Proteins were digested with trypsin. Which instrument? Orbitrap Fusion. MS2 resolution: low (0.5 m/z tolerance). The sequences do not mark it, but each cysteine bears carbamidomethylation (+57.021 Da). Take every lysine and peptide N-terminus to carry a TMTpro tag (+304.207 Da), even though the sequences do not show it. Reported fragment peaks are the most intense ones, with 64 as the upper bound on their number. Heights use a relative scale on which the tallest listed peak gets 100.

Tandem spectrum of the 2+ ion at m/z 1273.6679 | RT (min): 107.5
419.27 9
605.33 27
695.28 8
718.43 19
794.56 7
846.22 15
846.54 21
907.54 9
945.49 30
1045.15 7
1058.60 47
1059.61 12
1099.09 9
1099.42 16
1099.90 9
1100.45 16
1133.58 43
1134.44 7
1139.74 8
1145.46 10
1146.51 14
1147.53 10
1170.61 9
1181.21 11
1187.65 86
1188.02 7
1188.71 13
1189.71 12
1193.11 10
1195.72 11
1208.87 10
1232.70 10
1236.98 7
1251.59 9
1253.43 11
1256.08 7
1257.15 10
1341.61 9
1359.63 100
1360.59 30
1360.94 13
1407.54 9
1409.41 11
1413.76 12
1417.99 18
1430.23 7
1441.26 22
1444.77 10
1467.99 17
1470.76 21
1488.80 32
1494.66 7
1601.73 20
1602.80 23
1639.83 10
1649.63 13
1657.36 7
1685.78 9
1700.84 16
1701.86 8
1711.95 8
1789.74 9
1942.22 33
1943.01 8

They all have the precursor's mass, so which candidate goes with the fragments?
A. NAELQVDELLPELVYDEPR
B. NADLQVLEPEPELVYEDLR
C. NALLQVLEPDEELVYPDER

Candidate B. Matching the b and y ions to the spectrum gives 4 for A, 18 for B and 1 for C.

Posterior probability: 99%
Peak annotations:
695.28	y(5)
794.56	y(6)
907.54	y(7)
1133.58	y(9)
1359.63	y(11)
1488.80	y(12)
1601.73	y(13)
1700.84	y(14)
1942.22	y(16)
419.27	b(1)
605.33	b(3)
718.43	b(4)
846.54	b(5)
945.49	b(6)
1058.60	b(7)
1187.65	b(8)
1413.76	b(10)
1639.83	b(12)
1341.61	y(11)-18
1470.76	y(12)-18
1170.61	b(8)-17
1059.61	b(7) 13C
1134.44	y(9) 13C
1360.59	y(11) 13C
1602.80	y(13) 13C
1701.86	y(14) 13C